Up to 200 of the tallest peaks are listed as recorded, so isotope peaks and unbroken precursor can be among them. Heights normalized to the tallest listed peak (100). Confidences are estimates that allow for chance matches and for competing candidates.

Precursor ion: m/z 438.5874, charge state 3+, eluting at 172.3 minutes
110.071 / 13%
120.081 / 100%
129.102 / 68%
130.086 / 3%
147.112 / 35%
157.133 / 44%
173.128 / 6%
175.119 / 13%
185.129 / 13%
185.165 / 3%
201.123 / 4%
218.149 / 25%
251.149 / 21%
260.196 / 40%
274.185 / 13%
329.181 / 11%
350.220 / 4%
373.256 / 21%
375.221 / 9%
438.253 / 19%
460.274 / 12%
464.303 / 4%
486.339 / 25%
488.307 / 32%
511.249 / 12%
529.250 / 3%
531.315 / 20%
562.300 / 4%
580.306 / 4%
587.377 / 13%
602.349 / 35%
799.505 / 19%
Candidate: LHVETFVLDLK - 0.50 / LHVETFVLDIK - 0.50
Measured neutral mass: 1312.740 Da
Peak assignments (first sequence): 110.071: H immonium | 120.081: F immonium | 129.102: y_1-H2O | 130.086: y_1-NH3 | 147.112: y_1 | 251.149: b_2 | 260.196: y_2 | 350.220: b_3 | 375.221: y_3 | 488.307: y_4 | 562.300: b_5-H2O | 580.306: b_5 | 587.377: y_5

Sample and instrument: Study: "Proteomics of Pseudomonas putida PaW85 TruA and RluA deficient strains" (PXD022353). The origin of the sample is Pseudomonas putida KT2440. Recorded for this sample: strain: PaW85 (KT2440 isogenic); material: whole cells; genotype: wild type; medium: M9 glucose + casamino acids; time: mid-log phase. The sample was digested using trypsin. The instrument was LTQ Orbitrap XL.